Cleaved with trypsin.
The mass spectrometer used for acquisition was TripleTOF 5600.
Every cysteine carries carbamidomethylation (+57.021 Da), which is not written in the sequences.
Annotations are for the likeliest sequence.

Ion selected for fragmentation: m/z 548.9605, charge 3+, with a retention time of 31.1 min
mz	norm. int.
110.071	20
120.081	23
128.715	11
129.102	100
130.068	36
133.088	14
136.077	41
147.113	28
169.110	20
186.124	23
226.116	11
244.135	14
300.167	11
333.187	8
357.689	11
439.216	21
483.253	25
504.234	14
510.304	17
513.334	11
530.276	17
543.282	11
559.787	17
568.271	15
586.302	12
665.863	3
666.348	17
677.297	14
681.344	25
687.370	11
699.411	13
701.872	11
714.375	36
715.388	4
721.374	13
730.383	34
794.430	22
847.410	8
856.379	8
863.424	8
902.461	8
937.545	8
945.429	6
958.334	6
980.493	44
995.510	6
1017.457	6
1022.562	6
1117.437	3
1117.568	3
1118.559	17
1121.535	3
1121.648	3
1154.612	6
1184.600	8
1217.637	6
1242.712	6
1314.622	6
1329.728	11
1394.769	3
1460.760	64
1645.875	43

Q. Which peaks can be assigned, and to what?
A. 110.071 = immonium H | 129.102 = y(1)-H2O | 130.068 = y(2)-NH3++ | 136.077 = immonium Y | 147.113 = y(1) | 186.124 = b(2) | 226.116 = b(3)-NH3 | 333.187 = b(7)++ | 439.216 = y(3) | 510.304 = b(6)-H2O | 543.282 = prec-NH3+++ | 681.344 = y(5) | 701.872 = y(11)++ | 721.374 = y(12)-H2O++ | 730.383 = y(12)++ | 794.430 = y(6) | 1117.568 = y(8)

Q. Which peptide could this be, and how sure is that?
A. GKGSVVHWILEYEK [almost certain, 99%]

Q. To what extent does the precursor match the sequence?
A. Calculated m/z: 548.9630; error: -4.5 ppm.